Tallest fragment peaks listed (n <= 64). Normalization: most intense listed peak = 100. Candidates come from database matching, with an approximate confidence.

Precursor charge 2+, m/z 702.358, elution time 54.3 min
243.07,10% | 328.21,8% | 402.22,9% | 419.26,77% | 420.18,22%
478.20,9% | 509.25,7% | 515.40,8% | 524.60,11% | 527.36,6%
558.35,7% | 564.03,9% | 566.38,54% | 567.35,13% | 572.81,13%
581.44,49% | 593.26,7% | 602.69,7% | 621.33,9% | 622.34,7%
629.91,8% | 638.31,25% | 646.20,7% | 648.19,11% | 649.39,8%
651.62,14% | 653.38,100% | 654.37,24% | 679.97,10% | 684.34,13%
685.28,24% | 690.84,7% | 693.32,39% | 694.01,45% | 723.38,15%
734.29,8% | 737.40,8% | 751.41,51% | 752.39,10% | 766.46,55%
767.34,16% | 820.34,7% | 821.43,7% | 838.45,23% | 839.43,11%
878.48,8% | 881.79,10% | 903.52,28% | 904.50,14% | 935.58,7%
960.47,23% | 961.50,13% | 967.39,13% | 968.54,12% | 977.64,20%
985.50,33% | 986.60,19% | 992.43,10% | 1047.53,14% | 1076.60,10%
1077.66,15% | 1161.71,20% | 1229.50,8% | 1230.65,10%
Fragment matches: 243.07 is b2, 402.22 is y3-NH3, 419.26 is y3, 420.18 is y3 isotope, 524.60 is y9²⁺, 566.38 is y4, 567.35 is y4 isotope, 581.44 is y10²⁺, 621.33 is b6-NH3, 638.31 is b6, 653.38 is y5, 654.37 is y5 isotope, 693.32 is precursor-H2O²⁺, 723.38 is a7, 734.29 is b7-NH3, 751.41 is b7, 752.39 is b7 isotope, 766.46 is y6, 767.34 is y6 isotope, 820.34 is b8-H2O, 821.43 is b8-NH3, 838.45 is b8, 839.43 is b8 isotope, 903.52 is y7, 904.50 is y7 isotope, 960.47 is y8, 961.50 is y8 isotope, 985.50 is b9, 986.60 is b9 isotope, 1047.53 is y9, 1161.71 is y10, 1229.50 is b11
Best candidate: LENSGHLSFPFR (0.99)
Modified residues: none | Calculated mass: 1402.6993 Da | Explained intensity: 70% | Bond coverage: 9 of 11 | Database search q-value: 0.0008 | Measured neutral mass: 1402.701 Da | Peptide ends: one end was not made by the enzyme | Residues the ladder does not order: L1-E2, P10-F11

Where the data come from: The origin of the sample is Cutibacterium granulosum DSM 20700. Proteins were subjected to digestion with trypsin. Fragmentation was carried out by CID, with Orbitrap Fusion Lumos as the instrument. Low-resolution MS/MS; allow 0.5 m/z on fragment masses.